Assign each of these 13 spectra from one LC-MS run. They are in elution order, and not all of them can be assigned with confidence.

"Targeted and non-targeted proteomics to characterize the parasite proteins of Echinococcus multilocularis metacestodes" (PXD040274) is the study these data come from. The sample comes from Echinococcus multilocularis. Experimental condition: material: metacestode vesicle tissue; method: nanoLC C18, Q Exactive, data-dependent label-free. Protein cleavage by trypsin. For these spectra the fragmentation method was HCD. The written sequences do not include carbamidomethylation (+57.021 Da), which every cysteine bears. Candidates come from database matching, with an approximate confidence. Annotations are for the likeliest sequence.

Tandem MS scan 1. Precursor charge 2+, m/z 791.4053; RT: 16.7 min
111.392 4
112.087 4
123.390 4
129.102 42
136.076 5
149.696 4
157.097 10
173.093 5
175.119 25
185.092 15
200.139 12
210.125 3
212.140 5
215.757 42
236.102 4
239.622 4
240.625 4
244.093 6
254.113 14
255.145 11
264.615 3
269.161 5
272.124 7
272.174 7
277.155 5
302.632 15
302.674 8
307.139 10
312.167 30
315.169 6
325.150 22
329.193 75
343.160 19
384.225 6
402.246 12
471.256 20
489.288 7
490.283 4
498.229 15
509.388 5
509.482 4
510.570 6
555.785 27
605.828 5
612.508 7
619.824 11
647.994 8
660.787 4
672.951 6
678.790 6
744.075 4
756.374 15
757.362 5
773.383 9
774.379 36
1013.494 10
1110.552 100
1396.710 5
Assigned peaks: 112.087 is imm(R-NH3), 157.097 is a2, 175.119 is y1, 185.092 is b2, 254.113 is b3-H2O, 272.124 is b3, 315.169 is a4, 325.150 is b4-H2O, 343.160 is b4, 384.225 is int(PSAK), 402.246 is y3, 471.256 is b5, 555.785 is y10^2, 619.824 is y11^2, 1013.494 is y9, 1110.552 is y10, 1396.710 is y13
Sequence: SPSAKPPNSPTDQVR with an M+1 precursor, very strong, 99%
Modified residues: none
Calculated mass: 1579.7954 Da
Protein: Ubiquitin conjugating enzyme E2 J1 (EmuJ_000406600, A0A068Y3U3)
Location: 311-325

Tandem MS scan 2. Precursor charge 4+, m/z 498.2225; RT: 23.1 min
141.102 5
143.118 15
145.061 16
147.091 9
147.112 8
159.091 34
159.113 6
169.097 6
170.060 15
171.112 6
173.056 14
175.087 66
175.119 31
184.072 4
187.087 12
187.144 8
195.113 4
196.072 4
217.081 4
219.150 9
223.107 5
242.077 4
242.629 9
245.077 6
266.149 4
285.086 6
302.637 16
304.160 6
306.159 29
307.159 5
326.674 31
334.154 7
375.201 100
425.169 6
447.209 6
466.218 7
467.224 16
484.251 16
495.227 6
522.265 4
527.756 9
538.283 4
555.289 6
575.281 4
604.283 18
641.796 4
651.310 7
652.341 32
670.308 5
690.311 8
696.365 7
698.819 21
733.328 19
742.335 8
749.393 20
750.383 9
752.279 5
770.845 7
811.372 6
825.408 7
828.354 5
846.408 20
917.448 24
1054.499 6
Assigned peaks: 159.091 is imm(W), 175.119 is y1, 304.160 is y2, 306.159 is a2, 334.154 is b2, 447.209 is y11^3, 466.218 is y12^3, 467.224 is y3, 495.227 is y13^3, 527.756 is y8^2, 604.283 is y4, 641.796 is y10^2, 670.308 is y11^2, 690.311 is y12-NH3^2, 698.819 is y12^2, 733.328 is y5, 742.335 is y13^2, 770.845 is y14^2, 828.354 is y15^2, 846.408 is y6, 917.448 is y7, 1054.499 is y8
Sequence: FWDGSGGNNHAIEHYER with an M+1 precursor, very strong, 99%
Modified residues: none
Calculated mass: 1987.8561 Da
Protein: Ubiquitin carboxyl-terminal hydrolase (EmuJ_000095700, A0A087VYJ9)
Location: 228-244

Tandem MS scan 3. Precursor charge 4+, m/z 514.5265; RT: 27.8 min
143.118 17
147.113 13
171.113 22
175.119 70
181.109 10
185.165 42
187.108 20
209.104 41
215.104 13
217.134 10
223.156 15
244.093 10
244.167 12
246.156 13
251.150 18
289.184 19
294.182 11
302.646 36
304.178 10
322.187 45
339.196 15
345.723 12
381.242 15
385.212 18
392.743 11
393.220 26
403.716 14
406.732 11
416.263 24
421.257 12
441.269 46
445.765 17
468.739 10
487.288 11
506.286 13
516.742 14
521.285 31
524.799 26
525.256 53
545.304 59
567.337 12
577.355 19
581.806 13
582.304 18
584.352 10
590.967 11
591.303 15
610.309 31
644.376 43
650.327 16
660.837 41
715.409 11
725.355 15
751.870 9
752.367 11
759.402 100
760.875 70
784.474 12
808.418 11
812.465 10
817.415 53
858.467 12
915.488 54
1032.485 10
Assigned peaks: none
Sequence: unassigned

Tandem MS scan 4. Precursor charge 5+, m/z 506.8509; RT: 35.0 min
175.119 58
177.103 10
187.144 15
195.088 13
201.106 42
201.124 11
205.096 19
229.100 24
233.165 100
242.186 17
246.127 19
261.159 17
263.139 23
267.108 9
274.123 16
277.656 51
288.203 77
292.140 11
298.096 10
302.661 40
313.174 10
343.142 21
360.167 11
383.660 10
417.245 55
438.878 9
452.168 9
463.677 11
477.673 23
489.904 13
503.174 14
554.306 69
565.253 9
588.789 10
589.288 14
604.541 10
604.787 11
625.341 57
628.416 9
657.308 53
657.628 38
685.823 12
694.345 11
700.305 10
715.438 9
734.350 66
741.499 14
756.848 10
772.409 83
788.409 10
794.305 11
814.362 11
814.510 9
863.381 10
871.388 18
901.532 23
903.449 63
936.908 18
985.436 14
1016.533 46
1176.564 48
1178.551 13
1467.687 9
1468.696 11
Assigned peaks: 175.119 is y1, 177.103 is int(FG-CO), 195.088 is int(GH), 201.106 is int(PM-CO), 205.096 is int(FG), 229.100 is int(PM), 233.165 is a2, 242.186 is int(LK), 246.127 is int(CL-CO), 261.159 is b2, 267.108 is int(HE), 274.123 is int(CL), 277.656 is y4^2, 288.203 is y2, 292.140 is int(PGH), 298.096 is int(HC), 313.174 is y5^2, 343.142 is int(PMN), 417.245 is y3, 452.168 is int(CPGH), 489.904 is y12^3, 503.174 is int(PMNC), 554.306 is y4, 565.253 is int(PGHCL), 588.789 is y9^2, 589.288 is y9^2 isotope, 625.341 is y5, 685.823 is y11^2, 734.350 is y12^2, 756.848 is b13^2, 772.409 is y6, 814.362 is y13^2, 871.388 is y14^2, 903.449 is y7, 936.908 is y15^2, 985.436 is y16^2, 1016.533 is y8, 1176.564 is y9, 1467.687 is y12, 1468.696 is y12 isotope
Sequence: IFGLKPMNCPGHCLMFAHELR with an M+2 precursor, very strong, 99%
Modified residues: only the fixed ones
Calculated mass: 2527.2109 Da
Protein: threonine--tRNA ligase (EmuJ_000375800, A0A068Y0I8)
Location: 394-414

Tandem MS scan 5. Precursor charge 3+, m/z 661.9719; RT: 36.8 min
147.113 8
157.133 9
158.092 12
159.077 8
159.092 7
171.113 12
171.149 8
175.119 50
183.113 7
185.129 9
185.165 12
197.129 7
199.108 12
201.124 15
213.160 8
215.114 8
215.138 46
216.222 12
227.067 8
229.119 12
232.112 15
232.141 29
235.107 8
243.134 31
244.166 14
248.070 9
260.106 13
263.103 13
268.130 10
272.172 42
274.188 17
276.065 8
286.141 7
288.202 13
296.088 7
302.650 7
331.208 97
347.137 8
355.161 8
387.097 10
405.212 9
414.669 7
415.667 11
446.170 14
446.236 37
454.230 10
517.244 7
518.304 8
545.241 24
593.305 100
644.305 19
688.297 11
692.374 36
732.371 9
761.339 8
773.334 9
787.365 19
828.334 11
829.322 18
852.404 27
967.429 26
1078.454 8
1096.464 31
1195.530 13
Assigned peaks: 158.092 is y1-NH3, 171.113 is int(PT-CO), 175.119 is y1, 199.108 is int(PT), 201.124 is int(VE-CO), 215.114 is y2-NH3, 215.138 is a2, 229.119 is int(VE), 232.112 is int(CV-CO), 232.141 is y2, 235.107 is int(FD-CO), 243.134 is b2, 248.070 is int(SC), 260.106 is int(CV), 263.103 is int(FD), 268.130 is int(PTS-H2O), 276.065 is int(DC), 286.141 is int(PTS), 331.208 is y3, 347.137 is int(SCV), 446.170 is int(PTSC), 446.236 is y4, 545.241 is int(PTSCV), 593.305 is y5, 644.305 is int(PTSCVV), 688.297 is b6, 692.374 is y6, 787.365 is b7, 852.404 is y7, 967.429 is y8, 1078.454 is y9-H2O, 1096.464 is y9, 1195.530 is y10
Sequence: IEPTSCVVEDCVFDVGR with an M+2 precursor, very strong, 99%
Modified residues: only the fixed ones
Calculated mass: 1980.8921 Da
Protein: Ankyrin repeat domain containing protein (EmuJ_000151300, A0A087VZT6)
Location: 512-528

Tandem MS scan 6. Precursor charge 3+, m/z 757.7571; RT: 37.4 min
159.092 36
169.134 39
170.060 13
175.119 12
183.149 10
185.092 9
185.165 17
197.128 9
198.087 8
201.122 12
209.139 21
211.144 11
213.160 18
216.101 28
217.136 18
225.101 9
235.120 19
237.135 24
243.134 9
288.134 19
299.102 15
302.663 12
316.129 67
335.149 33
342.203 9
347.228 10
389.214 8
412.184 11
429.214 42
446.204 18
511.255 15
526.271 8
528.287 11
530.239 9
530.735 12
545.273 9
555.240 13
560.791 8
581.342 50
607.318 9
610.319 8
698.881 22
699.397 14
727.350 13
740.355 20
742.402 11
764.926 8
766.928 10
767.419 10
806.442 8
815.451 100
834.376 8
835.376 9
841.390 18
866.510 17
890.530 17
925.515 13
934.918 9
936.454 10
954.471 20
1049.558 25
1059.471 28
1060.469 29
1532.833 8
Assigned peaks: 159.092 is imm(W), 288.134 is a2, 316.129 is b2, 342.203 is int(ELV), 347.228 is y3, 429.214 is b3, 528.287 is b4, 555.240 is int(PPTSGD), 581.342 is y5, 766.928 is y15^2, 806.442 is y16-H2O^2, 815.451 is y16^2, 1532.833 is y15
Sequence: WELVIPPTSGDGKPVIPHLSK with an M+1 precursor, strong, 90%
Modified residues: none
Calculated mass: 2269.2471 Da
Protein: 1,4-alpha-glucan branching enzyme (EmuJ_000239850, A0A087W1Q2)
Location: 109-129

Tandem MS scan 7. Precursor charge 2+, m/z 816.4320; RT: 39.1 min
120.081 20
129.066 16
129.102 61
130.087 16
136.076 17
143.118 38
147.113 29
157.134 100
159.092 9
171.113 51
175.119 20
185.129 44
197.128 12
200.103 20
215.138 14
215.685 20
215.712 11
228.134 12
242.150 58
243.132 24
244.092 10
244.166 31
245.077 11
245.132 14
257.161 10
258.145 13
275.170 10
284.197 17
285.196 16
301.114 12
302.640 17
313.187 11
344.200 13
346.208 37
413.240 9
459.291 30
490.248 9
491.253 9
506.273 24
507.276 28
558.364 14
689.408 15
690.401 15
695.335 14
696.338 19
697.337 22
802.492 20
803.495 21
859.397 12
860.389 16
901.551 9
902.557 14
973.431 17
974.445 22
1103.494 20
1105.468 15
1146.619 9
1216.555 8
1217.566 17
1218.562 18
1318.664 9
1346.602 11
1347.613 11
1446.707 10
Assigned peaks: 129.102 is y1-H2O, 130.087 is y1-NH3, 147.113 is y1, 157.134 is a2, 185.129 is b2, 242.150 is b3, 244.092 is int(AGD), 257.161 is y2-H2O, 258.145 is y2-NH3, 275.170 is y2, 284.197 is int(VIA), 301.114 is int(GAGD), 313.187 is b4, 344.200 is int(VLM), 346.208 is y3, 459.291 is y4, 558.364 is y5, 689.408 is y6, 802.492 is y7, 803.495 is y7 isotope, 901.551 is y8, 902.557 is y8 isotope
Sequence: AIGAGDDEVLMVIAQK with an M+2 precursor, very strong, 99%
Modified residues: none
Calculated mass: 1628.8444 Da
Protein: Serine:threonine protein phosphatase 2A 65 kDa (EmuJ_001104400, A0A068YJ33)
Location: 75-90

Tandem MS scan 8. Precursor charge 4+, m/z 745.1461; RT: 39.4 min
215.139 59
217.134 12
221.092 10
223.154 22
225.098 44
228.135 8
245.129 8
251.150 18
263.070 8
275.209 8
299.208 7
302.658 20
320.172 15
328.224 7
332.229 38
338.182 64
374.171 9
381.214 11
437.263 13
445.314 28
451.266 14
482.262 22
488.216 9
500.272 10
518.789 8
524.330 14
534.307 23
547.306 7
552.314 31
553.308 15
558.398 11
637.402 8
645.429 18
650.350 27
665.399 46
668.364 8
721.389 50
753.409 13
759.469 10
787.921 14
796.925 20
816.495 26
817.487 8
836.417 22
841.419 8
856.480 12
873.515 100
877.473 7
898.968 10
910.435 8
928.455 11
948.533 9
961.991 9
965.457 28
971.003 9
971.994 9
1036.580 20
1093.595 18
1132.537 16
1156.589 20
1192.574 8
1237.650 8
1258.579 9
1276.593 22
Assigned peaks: 215.139 is b2, 221.092 is int(GY), 223.154 is int(HI-CO), 225.098 is int(SH), 251.150 is int(HI), 275.209 is y2, 299.208 is int(LGK), 320.172 is int(ISH-H2O), 328.224 is b3, 332.229 is y3, 338.182 is int(ISH), 437.263 is y9^2, 445.314 is y4, 451.266 is int(IISH), 518.789 is y10^2, 534.307 is b5-H2O, 547.306 is y11^2, 552.314 is b5, 558.398 is y5, 637.402 is a6, 645.429 is y6, 665.399 is b6, 753.409 is b13^2, 759.469 is y7, 787.921 is b14-H2O^2, 796.925 is b14^2, 816.495 is y8, 856.480 is y9-NH3, 873.515 is y9, 877.473 is b8, 898.968 is b16^2, 961.991 is b18-H2O^2, 971.003 is b18^2, 1036.580 is y10, 1093.595 is y11, 1156.589 is y22^2, 1237.650 is y13
Sequence: TIISHIPDDRLIMSFGSGYGGNSLLGKK with an M+1 precursor, very strong, 99%
Modified residues: none
Calculated mass: 2975.5539 Da

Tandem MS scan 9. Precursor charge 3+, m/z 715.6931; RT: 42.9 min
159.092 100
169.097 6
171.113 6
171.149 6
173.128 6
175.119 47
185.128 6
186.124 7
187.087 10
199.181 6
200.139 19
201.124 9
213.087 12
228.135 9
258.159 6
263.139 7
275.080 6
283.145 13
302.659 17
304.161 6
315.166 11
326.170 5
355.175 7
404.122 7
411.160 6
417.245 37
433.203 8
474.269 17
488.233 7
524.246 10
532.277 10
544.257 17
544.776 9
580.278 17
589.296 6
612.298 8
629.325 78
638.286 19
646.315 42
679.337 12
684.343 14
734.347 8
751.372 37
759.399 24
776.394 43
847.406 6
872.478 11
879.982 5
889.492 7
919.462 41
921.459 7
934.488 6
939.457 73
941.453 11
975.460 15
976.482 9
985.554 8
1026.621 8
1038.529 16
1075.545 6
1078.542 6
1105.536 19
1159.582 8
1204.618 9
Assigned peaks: 159.092 is imm(W), 169.097 is int(PA), 171.113 is int(IG), 175.119 is y1, 200.139 is a2, 213.087 is int(PD), 228.135 is b2, 263.139 is int(VY), 304.161 is y2, 315.166 is y5^2, 326.170 is int(PDI), 355.175 is int(PAW), 411.160 is int(GSHE), 417.245 is y3, 532.277 is y4, 612.298 is y5-NH3, 629.325 is y5, 638.286 is b6, 684.343 is b12^2, 734.347 is b7-NH3, 751.372 is b7, 776.394 is y6, 919.462 is b9, 921.459 is y7-H2O, 939.457 is y7, 1038.529 is y8, 1105.536 is b10, 1204.618 is b11
Sequence: NIGSHELPAWVYFPDIER with an M+2 precursor, very strong, 99%
Modified residues: none
Calculated mass: 2142.0534 Da
Protein: Extended synaptotagmin 2 (EmuJ_000810900, A0A068YDW2)
Location: 87-104

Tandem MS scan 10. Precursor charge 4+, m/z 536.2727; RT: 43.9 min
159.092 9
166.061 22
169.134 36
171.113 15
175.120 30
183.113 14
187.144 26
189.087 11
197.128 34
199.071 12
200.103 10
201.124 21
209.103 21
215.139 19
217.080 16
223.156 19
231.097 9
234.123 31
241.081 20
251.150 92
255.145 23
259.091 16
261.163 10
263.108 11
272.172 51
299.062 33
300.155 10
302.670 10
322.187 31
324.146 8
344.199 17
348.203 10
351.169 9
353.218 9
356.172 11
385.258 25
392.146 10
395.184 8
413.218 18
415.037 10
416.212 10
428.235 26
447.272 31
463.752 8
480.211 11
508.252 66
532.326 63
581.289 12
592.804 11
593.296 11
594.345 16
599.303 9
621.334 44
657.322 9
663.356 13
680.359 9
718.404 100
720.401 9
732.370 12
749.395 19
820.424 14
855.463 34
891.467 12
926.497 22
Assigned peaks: 159.092 is imm(W), 169.134 is int(PV-CO), 175.120 is y1, 189.087 is int(SE-CO), 197.128 is int(PV), 199.071 is int(SE-H2O), 209.103 is int(AH), 217.080 is int(SE), 223.156 is a2, 231.097 is int(EE-CO), 241.081 is int(EE-H2O), 251.150 is b2, 255.145 is y2-NH3, 259.091 is int(EE), 272.172 is y2, 324.146 is int(HW), 344.199 is int(PVF), 348.203 is b3, 356.172 is int(FAH), 385.258 is y3, 395.184 is int(AHW), 428.235 is y6^2, 447.272 is b4, 463.752 is y7^2, 532.326 is y4, 592.804 is y9-H2O^2, 593.296 is y9-NH3^2, 594.345 is b5, 657.322 is y10-H2O^2, 663.356 is b6-H2O, 718.404 is y5, 855.463 is y6, 926.497 is y7
Sequence: LHPVFSEEEFAHWFLPR with an M+1 precursor, very strong, 99%
Modified residues: none
Calculated mass: 2140.0530 Da
Protein: Glycylpeptide N-tetradecanoyltransferase (EmuJ_000721200, A0A068YBS9)
Location: 323-339

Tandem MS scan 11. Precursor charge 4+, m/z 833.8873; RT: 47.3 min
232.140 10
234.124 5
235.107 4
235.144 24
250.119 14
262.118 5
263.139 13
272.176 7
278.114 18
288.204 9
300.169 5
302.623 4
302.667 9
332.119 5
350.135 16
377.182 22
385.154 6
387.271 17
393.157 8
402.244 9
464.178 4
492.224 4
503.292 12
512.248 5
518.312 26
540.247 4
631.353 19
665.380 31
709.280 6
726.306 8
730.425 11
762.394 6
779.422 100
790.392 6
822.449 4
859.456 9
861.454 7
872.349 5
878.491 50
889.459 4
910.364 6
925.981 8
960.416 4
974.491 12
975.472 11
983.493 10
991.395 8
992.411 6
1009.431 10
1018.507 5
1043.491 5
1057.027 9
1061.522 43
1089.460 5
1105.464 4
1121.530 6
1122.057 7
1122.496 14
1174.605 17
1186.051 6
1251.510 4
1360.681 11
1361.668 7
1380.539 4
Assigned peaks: 234.124 is int(NF-CO), 235.107 is int(YA), 235.144 is a2, 250.119 is int(YN-CO), 262.118 is int(NF), 263.139 is b2, 278.114 is int(YN), 288.204 is y2, 350.135 is int(YGE), 377.182 is b3, 387.271 is y3, 393.157 is int(NFM), 464.178 is int(NYGE), 512.248 is a4, 518.312 is y4, 540.247 is b4, 665.380 is y5, 709.280 is b6-NH3, 726.306 is b6, 762.394 is y6-NH3, 779.422 is y6, 861.454 is y14^2, 872.349 is b7-NH3, 878.491 is y7, 925.981 is y15^2, 960.416 is b8, 974.491 is y16-H2O^2, 983.493 is y16^2, 1057.027 is y17^2, 1089.460 is b9, 1121.530 is y18^2, 1186.051 is y19^2
Sequence: VYNYGEYAEEFDEERTTENIVNFMVLR with an M+2 precursor, very strong, 99%
Modified residues: none
Calculated mass: 3329.5187 Da
Protein: Protein disulfide-isomerase (EmuJ_001022300, A0A068YGS7)
Location: 332-358

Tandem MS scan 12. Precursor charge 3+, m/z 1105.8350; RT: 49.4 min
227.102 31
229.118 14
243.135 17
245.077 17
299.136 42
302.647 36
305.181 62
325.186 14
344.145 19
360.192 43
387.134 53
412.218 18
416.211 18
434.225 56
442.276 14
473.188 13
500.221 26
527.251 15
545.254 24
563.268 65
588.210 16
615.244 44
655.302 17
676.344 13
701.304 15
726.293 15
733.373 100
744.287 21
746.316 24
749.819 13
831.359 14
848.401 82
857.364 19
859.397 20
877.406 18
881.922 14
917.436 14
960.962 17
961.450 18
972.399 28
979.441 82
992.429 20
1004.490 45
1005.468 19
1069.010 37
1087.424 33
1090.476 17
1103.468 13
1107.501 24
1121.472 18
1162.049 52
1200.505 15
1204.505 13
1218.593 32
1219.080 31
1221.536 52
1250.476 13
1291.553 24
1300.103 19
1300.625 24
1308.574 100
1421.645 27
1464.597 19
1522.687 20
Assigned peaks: 227.102 is int(PE), 229.118 is int(ID), 243.135 is int(EL), 245.077 is int(DE), 305.181 is y3, 344.145 is int(LDD), 360.192 is b3-H2O, 387.134 is int(PEC), 416.211 is y4-H2O, 434.225 is y4, 473.188 is int(DELD), 545.254 is y5-H2O, 563.268 is y5, 615.244 is int(PECID), 676.344 is y6, 733.373 is y7, 744.287 is int(PECIDE), 746.316 is b6-H2O, 831.359 is y8-NH3, 848.401 is y8, 859.397 is b7-H2O, 877.406 is b7, 917.436 is y17-NH3^2, 979.441 is y9, 992.429 is b8, 1090.476 is y10-NH3, 1103.468 is b9-H2O, 1107.501 is y10, 1121.472 is b9, 1162.049 is y21^2, 1204.505 is y11-NH3, 1221.536 is y11, 1291.553 is y12-NH3, 1308.574 is y12, 1421.645 is y13, 1464.597 is b12, 1522.687 is y14
Sequence: LTYPECIDELDDLSQTLSNQMDGLEESAK with an M+1 precursor, strong, 95%
Modified residues: only the fixed ones
Calculated mass: 3313.4854 Da
Protein: Talin 2 (EmuJ_001166200, A0A068XTY4)
Location: 1632-1660

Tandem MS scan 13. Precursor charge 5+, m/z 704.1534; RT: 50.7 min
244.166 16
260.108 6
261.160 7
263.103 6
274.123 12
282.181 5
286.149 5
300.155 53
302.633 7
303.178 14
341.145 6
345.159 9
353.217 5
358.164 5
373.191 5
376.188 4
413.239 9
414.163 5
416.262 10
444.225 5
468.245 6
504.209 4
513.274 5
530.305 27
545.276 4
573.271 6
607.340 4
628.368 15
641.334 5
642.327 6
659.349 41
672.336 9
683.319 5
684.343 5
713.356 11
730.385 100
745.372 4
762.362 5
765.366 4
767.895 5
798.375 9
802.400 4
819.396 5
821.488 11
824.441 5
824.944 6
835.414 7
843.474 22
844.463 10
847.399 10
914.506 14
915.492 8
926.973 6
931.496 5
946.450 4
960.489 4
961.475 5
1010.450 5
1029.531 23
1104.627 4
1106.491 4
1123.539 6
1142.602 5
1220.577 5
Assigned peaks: 260.108 is int(CV), 261.160 is int(FL), 263.103 is int(DF), 274.123 is int(LC), 286.149 is y2-NH3, 300.155 is b3, 303.178 is y2, 341.145 is int(PDQ), 345.159 is int(ALC), 373.191 is int(LCV), 376.188 is int(DFL), 413.239 is b4, 416.262 is y3, 444.225 is int(ALCV), 504.209 is int(PDQY), 513.274 is y4-NH3, 530.305 is y4, 545.276 is a5, 573.271 is b5, 641.334 is y5-H2O, 642.327 is y5-NH3, 659.349 is y5, 672.336 is b6, 713.356 is y6-NH3, 730.385 is y6, 843.474 is y7, 914.506 is y8, 946.450 is b17-NH3^2, 1029.531 is y9, 1142.602 is y10
Sequence: DLALCVYGSAKPDQYLNTTDFLDAIAENLQR with an M+2 precursor, strong, 85%
Modified residues: only the fixed ones
Calculated mass: 3513.7086 Da
Protein: Isocitrate dehydrogenase [NADP] (EmuJ_001068500, A0A068YDW6)
Location: 385-415